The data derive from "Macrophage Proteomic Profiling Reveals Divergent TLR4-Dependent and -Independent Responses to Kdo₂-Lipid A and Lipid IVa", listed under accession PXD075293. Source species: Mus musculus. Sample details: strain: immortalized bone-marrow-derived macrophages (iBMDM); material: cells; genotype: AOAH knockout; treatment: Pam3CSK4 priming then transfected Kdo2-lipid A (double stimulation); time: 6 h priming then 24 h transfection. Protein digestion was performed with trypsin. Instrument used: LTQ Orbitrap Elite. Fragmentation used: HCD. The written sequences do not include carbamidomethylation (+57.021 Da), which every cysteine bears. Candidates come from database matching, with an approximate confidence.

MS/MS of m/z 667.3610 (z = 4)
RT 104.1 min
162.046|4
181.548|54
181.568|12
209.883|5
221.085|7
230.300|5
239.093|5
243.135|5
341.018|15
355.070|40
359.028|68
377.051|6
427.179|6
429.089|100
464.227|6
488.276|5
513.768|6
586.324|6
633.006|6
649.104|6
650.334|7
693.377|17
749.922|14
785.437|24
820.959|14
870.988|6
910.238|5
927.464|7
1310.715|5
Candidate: LQREEAAEVAALDVANIISSTGRPR
Conf.: 90%
Could also be: none found
Mods: none
Chemical formula: C112H192N36O39
Mass error: +0.1 ppm
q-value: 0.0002
Taxon: Mus musculus
Stretches of unproven order: L1-E8, D13-V14, A15-R25
Assigned peaks: 785.44 is y15(2+); 693.38 is y13(2+); 749.92 is y14(2+); 820.96 is y16(2+); 927.46 is b8; 513.77 is b9(2+); 464.23 is b8(2+); 586.32 is y11(2+)